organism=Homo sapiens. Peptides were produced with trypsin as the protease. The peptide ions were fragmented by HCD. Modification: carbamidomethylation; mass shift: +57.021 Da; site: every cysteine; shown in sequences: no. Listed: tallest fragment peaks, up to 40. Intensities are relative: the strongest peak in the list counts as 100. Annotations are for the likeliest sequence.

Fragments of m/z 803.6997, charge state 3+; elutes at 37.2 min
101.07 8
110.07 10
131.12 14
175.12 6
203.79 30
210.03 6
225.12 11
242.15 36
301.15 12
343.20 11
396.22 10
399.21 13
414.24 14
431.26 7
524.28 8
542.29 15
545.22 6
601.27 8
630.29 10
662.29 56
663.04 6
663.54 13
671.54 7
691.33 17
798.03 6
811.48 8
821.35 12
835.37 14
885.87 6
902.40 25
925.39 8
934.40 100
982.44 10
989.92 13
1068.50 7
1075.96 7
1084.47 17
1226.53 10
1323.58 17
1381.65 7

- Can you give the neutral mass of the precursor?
  2408.077 Da, which is the difference m/z − 1.00728 multiplied by 3.

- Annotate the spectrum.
  175.12: y1 +R; 399.21: y3 +HS; 601.27: y5 +SD; 835.37: y7 +SF; 982.44: y8 +F; 1226.53: y10 +PM[Oxidation]; 1323.58: y11 +P; 662.29: y11^2; 821.35: y15^2; 885.87: y16^2 +E; 934.40: y17^2 +P; 1084.47: y20^2 +TAQ; 242.15: b2 +LQ; 343.20: b3 +T; 414.24: b4 +A; 542.29: b5 +Q; 630.29: y11-CH4SO^2; 902.40: y17-CH4SO^2; 925.39: y17-H2O^2; 989.92: y18-NH3^2; 1075.96: y20-NH3^2; 225.12: b2-NH3; 396.22: b4-H2O; 524.28: b5-H2O; 1068.50: b11-H2O; 798.03: p-NH3^3; 301.15: int. QTA; 545.22: int. PEGSSS; 101.07: imm. Q; 110.07: imm. H

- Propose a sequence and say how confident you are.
  1) LQTAQPEGSSSPPM[Oxidation]FSFSDHSR	0.99

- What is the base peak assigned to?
  Ion y17^2 is the peak at m/z 934.40: the last 17 residues (PEGSSSPPMFSFSDHSR), charge 2+.

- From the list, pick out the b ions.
  b2, b3, b4 and b5.

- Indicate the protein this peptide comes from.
  Structure-specific endonuclease subunit SLX4 (SLX4, Q8IY92), residues 373 to 394.

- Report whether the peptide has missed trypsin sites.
  No.